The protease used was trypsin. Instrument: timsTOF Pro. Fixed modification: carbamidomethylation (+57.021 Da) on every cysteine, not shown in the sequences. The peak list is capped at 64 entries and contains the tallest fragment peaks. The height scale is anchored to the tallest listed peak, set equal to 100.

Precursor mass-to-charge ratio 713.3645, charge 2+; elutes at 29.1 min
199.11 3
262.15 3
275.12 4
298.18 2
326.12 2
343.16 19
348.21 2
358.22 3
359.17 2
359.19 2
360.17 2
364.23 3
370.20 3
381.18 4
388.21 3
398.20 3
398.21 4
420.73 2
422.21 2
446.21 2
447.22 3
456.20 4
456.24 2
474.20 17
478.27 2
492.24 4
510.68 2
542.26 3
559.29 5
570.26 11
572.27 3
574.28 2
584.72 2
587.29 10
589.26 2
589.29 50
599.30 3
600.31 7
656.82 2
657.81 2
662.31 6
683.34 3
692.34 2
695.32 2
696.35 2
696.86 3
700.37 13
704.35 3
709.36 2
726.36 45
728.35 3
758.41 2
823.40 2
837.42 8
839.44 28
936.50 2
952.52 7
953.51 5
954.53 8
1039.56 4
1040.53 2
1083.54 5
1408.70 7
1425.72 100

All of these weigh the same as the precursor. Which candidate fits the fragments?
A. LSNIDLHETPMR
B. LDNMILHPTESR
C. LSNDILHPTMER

B

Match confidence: 99%
What each peak is:
262.15 → y2
343.16 → b3
359.17 → NMI internal
364.23 → ILH internal
456.20 → b4-H2O
474.20 → b4
492.24 → y4
559.29 → a5
570.26 → b5-NH3
572.27 → y5-NH3
574.28 → b10-NH3++
587.29 → b5
589.29 → y5
599.30 → y10++
656.82 → y11++
683.34 → b6-NH3
700.37 → b6
704.35 → precursor-H2O++
726.36 → y6
837.42 → b7
839.44 → y7
952.52 → y8
1083.54 → y9
1425.72 → precursor